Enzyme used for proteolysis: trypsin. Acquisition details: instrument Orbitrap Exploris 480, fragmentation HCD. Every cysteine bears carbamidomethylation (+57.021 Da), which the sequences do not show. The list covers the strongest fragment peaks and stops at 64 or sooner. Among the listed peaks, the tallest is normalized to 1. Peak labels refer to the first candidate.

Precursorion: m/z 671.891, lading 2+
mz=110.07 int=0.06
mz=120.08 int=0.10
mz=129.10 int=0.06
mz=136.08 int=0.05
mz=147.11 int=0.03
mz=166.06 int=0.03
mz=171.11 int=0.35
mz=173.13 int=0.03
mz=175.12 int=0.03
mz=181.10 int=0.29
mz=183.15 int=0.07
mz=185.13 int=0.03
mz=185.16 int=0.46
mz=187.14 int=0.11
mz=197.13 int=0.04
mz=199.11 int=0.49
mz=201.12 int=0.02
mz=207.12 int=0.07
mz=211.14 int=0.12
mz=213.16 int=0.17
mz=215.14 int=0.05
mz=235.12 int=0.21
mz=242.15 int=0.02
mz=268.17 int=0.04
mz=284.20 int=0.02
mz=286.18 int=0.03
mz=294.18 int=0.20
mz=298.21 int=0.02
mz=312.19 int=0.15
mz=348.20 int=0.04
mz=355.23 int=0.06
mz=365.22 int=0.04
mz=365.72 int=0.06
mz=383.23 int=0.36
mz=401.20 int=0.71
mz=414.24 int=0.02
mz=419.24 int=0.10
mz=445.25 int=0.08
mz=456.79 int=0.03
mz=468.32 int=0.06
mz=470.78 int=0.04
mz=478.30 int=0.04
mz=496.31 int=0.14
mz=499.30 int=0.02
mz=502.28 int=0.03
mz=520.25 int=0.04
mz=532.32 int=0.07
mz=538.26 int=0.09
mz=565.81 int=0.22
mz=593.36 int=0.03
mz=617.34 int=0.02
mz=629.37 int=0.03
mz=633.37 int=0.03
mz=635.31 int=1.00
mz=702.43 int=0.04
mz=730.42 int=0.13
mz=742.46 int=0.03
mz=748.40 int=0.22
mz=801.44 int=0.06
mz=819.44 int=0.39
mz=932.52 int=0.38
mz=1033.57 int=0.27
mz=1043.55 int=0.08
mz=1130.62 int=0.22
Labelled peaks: 110.07 H immonium | 171.11 int LG | 181.10 int PT-H2O | 183.15 int IP-CO | 185.13 int IA | 185.16 a2 | 187.14 int TI-CO | 197.13 int VP | 199.11 int PT | 207.12 int PH-CO | 211.14 int IP | 213.16 b2 | 215.14 int TI | 235.12 int PH | 268.17 int PLG | 286.18 int TIA | 294.18 int PTI-H2O | 298.21 int IAI | 312.19 int PTI | 348.20 int IPH | 383.23 int PTIA | 401.20 y4 | 419.24 int AIPH | 445.25 int IPHP | 496.31 int PTIAI | 502.28 int PHPLG | 520.25 y5-H2O | 538.26 y5 | 565.81 y11²⁺ | 593.36 int PTIAIP | 635.31 y6 | 748.40 y7 | 819.44 y8 | 932.52 y9 | 1033.57 y10 | 1130.62 y11
Proposed peptide: IVPTIAIPHPLGD
Probability correct: 99%
Mods: none
Share of listed intensity explained: 85%
Cleavages seen: 8 of 12
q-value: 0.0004
Residues whose order the peaks leave open: I1-V2, P10-D13